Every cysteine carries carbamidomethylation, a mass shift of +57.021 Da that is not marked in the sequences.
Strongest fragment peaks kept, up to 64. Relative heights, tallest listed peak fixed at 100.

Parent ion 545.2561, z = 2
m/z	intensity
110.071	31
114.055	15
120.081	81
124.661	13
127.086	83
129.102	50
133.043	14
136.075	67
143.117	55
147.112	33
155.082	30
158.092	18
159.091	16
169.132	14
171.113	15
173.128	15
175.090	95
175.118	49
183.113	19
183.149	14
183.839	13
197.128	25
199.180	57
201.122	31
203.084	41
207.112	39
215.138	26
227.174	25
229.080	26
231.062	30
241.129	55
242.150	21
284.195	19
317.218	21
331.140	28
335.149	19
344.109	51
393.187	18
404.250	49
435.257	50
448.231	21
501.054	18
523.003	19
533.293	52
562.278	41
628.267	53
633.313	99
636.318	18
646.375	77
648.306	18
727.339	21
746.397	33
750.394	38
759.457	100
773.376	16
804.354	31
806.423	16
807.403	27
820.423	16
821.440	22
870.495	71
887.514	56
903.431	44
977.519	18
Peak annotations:
| m/z | ion |
|---|---|
| 175.118 | y1 +R |
| 335.149 | y2 +C |
| 448.231 | y3 +L |
| 562.278 | y4 +N |
| 633.313 | y5 +A |
| 746.397 | y6 +L |
| 114.055 | b1 +(ac)-A |
| 229.080 | b2 +D |
| 344.109 | b3 +D |
| 158.092 | y1-NH3 |
| 133.043 | immonium C(cam) |
Best match: (ac)-ADDLANLCR (prob. 0.90)
Modified residues: acetylation on the N-terminus | Calculated monoisotopic mass: 1088.4921 Da | Precursor mass error: +5.1 ppm | Bond coverage: 8 of 8 | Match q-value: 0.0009 | Residues whose order the peaks leave open: none
Likely interfering peptide: AMQLLESGLK (2+), giving y1 147.112, b2 203.084, y3 317.218, b3 331.140, y4 404.250, y5 533.293, y6 646.375, y7 759.457, y8 887.514

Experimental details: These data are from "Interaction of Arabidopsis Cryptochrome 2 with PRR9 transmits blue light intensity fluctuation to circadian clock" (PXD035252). The sample was sourced from Arabidopsis thaliana. The study asks how blue light intensity reaches the Arabidopsis circadian clock, showing that CRY2 binds the clock protein PRR9 and limits its phosphorylation. Immunoprecipitation-mass spectrometry of PRR9-GFP from blue-light-exposed transgenic seedlings, in biological replicates, was used to map in vivo PRR9 phosphorylation sites. Sample conditions: genotype: PRR9:PRR9-GFP transgenic; material: seedlings; treatment: blue light 40 µmol m-2 s-1; time: 5 h blue light from ZT0 (ZT5); medium: MS medium with 3% sucrose; extract: GFP-Trap immunoprecipitation of PRR9-GFP, on-bead trypsin digest. Proteins were digested with trypsin. Instrument used: Orbitrap Fusion Lumos. Fragmentation used: HCD.